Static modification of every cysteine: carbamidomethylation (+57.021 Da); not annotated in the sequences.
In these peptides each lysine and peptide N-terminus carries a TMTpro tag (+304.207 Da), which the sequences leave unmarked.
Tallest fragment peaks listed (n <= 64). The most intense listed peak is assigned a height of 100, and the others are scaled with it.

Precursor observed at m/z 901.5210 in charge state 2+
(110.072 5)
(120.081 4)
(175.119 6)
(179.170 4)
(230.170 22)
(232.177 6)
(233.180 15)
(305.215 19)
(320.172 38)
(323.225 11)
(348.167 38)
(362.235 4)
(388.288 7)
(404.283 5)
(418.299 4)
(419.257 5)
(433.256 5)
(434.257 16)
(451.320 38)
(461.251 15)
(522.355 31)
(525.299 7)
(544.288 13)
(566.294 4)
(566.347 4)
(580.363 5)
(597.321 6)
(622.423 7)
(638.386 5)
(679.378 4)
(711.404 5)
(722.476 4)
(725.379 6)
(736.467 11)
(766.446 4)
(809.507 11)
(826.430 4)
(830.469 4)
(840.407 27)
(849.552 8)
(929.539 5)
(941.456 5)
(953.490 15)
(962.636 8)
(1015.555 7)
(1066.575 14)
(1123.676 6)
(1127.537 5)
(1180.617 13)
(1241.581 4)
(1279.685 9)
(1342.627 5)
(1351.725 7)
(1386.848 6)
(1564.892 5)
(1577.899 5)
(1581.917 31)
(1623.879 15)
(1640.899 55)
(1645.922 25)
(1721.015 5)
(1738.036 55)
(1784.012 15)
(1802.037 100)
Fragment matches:
451.32,y1 +K
522.36,y2 +A
722.48,y4 +SL
809.51,y5 +S
1123.68,y8 +SQV
419.26,b1 +N
566.29,b2 +M[Oxidation]
679.38,b3 +I
1351.73,b10
830.47,b5-64
929.54,b6-64
1802.04,precursor
305.22,cleaved tag
Top candidate: NM[Oxidation]ISQVSSLAK, 0.90
Mods: oxidation on M2
Formula: C65[13C]14H138N16[15N]4O24S
Monoisotopic mass: 1801.0265 Da
Mass error: +0.5 ppm
Matched intensity: 28%
Cleavages seen: 7 of 10
Species: Python bivittatus
Order not shown by the fragments: S4-V6, S8-L9

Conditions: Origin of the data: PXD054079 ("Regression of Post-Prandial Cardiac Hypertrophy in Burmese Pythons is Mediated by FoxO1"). Species sampled: Python bivittatus. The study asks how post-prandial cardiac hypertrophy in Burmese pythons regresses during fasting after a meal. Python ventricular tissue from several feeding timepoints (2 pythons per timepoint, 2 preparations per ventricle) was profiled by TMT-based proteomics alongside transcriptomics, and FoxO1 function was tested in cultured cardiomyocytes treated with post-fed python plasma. Peptides were produced with trypsin as the protease. Mass spectrometer used: Q Exactive HF-X. Processing: isotope clusters collapsed and converted to charge 1; other peaks left as measured.